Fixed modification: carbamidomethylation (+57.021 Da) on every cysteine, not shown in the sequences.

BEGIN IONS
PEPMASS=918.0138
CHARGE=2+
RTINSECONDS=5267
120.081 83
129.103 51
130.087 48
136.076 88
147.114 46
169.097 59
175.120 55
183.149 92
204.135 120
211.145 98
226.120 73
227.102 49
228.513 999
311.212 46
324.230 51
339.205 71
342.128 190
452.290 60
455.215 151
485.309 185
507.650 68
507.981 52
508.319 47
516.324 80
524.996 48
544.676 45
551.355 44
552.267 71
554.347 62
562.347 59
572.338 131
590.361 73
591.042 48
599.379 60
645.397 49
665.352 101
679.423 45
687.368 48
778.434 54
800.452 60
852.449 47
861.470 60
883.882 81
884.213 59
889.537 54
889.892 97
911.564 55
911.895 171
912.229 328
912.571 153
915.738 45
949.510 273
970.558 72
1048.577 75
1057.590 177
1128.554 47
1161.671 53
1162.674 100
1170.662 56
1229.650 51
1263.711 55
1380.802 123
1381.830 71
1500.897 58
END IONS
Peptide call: no peptide assigned
Observed mass: 1834.013 Da

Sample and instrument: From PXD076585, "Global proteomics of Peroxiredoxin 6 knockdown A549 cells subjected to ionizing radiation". The biological material was derived from Homo sapiens. Sample conditions: strain: A549; material: cells. Digestion enzyme: trypsin. Mass spectrometer Orbitrap Exploris 480, fragmentation HCD.